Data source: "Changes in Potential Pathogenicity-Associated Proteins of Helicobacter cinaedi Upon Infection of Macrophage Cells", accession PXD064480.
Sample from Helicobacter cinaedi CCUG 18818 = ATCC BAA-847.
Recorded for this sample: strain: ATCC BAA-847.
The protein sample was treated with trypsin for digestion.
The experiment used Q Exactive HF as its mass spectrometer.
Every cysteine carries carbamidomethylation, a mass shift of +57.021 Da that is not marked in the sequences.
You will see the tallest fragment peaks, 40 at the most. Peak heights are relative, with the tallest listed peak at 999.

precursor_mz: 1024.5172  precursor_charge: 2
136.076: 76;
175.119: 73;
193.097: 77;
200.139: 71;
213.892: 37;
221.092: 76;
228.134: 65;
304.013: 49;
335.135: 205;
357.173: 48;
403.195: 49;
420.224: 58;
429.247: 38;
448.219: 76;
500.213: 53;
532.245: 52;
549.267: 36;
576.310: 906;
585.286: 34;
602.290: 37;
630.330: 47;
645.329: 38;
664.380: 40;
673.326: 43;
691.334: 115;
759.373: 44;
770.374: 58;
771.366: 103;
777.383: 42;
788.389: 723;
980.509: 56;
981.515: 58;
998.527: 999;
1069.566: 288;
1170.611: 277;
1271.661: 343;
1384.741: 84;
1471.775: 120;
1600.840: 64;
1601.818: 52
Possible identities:
- GYNIESLTTAPIPN(+0.98)SNLSR, probability 0.90
- GYNIESLTTAPIPNSN(+0.98)LSR, probability 0.05
Localization is not certain.
Theoretical neutral mass: 2047.0222 Da
Bond coverage: 13 of 18
Source protein: Acetolactate synthase small subunit (ilvH, A0AAI8MPU8)
Species: Helicobacter cinaedi
Order not fixed by the main ion series: G1-Y2, P11-I12, S15-S18
Explained peaks (first sequence):
m/z 136.08: Imm-Y
m/z 175.12: y1
m/z 193.10: a2
m/z 200.14: int(NI-CO)
m/z 221.09: b2
m/z 228.13: int(NI)
m/z 335.14: b3
m/z 420.22: a4
m/z 448.22: b4
m/z 576.31: y5
m/z 673.33: y6-H2O
m/z 691.33: y6
m/z 759.37: b7-H2O
m/z 770.37: y7-H2O
m/z 771.37: y7-NH3
m/z 777.38: b7
m/z 788.39: y7
m/z 980.51: y9-H2O
m/z 981.52: y9-H2O 13C
m/z 998.53: y9
m/z 1069.57: y10
m/z 1170.61: y11
m/z 1271.66: y12
m/z 1384.74: y13
m/z 1471.78: y14